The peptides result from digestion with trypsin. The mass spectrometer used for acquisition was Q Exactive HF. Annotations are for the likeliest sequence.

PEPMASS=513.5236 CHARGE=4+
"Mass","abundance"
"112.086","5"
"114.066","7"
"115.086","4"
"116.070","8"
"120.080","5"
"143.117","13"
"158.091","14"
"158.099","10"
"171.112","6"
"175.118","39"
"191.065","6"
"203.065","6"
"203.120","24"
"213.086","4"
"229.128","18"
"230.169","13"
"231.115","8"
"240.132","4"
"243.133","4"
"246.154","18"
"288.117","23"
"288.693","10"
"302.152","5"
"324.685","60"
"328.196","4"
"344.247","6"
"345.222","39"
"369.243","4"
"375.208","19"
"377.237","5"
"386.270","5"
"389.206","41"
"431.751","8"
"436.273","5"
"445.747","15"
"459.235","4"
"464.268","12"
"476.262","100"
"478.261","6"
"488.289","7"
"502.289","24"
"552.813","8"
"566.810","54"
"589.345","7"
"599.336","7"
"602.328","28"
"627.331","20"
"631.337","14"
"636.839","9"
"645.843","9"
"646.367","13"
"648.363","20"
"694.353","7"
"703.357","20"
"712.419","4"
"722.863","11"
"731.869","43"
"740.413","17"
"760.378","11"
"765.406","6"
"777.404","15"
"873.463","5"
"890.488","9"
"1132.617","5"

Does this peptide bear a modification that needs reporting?
Yes. The peptide carries the following: a TMT 6/10/11-plex tag on the N-terminus.

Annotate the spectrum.
mz,ion
112.086,R-NH3 immonium
120.080,F immonium
143.117,internal-GI-CO
158.091,y1-NH3
171.112,internal-GI
175.118,y1
203.065,internal-SD
203.120,internal-MV-CO
229.128,y2-NH3
230.169,cleaved tag
231.115,internal-MV
243.133,internal-EI
246.154,y2
288.117,internal-EAS
302.152,internal-GIM
324.685,b3++
328.196,y3-NH3
345.222,y3
386.270,b1
389.206,b4++
445.747,b5++
459.235,y4-NH3
476.262,y4
502.289,b6++
566.810,b7++
589.345,y5
602.328,b8++
631.337,b3-NH3
636.839,b9-H2O++
645.843,b9++
646.367,y6
648.363,b3
694.353,b10-H2O++
703.357,b10++
722.863,b11-H2O++
731.869,b11++
760.378,b4-NH3
777.404,b4
873.463,b5-NH3
890.488,b5
1132.617,b7

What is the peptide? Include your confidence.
{"(+229.16)-RFDEILEASDGIMVAR": 0.99}

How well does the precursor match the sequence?
From the calculated m/z, 513.5253, an error of -3.3 ppm follows.

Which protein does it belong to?
Pyruvate kinase PKM (Pkm, P52480, Mus musculus), residues 279 to 294 (not unique: other genes encoding it, 4).

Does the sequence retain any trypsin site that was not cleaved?
The number of missed sites is 1: after R1.